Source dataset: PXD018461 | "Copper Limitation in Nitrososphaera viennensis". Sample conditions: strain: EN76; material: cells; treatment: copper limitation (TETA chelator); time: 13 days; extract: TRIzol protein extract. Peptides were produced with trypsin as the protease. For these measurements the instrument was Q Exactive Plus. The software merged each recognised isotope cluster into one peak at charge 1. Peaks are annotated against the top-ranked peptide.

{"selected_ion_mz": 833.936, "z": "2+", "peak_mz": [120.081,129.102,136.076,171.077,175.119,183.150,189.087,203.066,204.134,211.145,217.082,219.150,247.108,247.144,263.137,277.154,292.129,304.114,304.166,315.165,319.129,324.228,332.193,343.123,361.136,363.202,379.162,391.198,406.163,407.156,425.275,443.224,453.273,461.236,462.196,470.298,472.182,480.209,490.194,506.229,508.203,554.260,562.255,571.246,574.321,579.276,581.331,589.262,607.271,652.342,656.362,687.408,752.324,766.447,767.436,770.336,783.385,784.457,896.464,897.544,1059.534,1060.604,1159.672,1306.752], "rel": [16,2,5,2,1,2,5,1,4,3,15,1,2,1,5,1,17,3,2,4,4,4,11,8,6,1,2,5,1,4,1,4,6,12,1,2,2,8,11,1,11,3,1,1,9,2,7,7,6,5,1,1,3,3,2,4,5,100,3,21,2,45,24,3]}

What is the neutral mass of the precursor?
1665.857 Da, the result of (m/z minus 1.00728) times 2.

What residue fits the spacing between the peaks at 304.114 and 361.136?
Gap: 57.022 | Match: glycine (G) | Residue mass: 57.021

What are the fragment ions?
204.134: y2 +GK | 332.193: y3 +Q | 461.236: y4 +E | 574.321: y5 +L | 687.408: y6 +L | 784.457: y7 +P | 897.544: y8 +I | 1060.604: y9 +Y | 1159.672: y10 +V | 1306.752: y11 +F | 217.082: b2 +TD | 304.114: b3 +S | 361.136: b4 +G | 508.203: b5 +F | 607.271: b6 +V | 770.336: b7 +Y | 129.102: y1-H2O | 315.165: y3-NH3 | 443.224: y4-H2O | 766.447: y7-H2O | 767.436: y7-NH3 | 343.123: b4-H2O | 490.194: b5-H2O | 589.262: b6-H2O | 752.324: b7-H2O | 189.087: a2 | 480.209: a5 | 579.276: a6 | 183.150: internal IP-CO | 203.066: internal DS | 211.145: internal IP | 219.150: internal FV-CO | 247.144: internal FV | 263.137: internal VY | 277.154: internal YI | 292.129: internal SGF | 304.166: internal GFV | 324.228: internal IPL | 391.198: internal SGFV | 407.156: internal DSGF | 453.273: internal PLLE | 581.331: internal PLLEQ | 120.081: immonium F | 136.076: immonium Y

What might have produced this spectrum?
TDSGFVYIPLLEQGK (confidence 99%)

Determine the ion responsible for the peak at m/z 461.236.
The signal at m/z 461.236 is annotated y4: the last 4 residues (EQGK), charge 1+.

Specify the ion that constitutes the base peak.
m/z 784.457 is y7: the last 7 residues (PLLEQGK), charge 1+.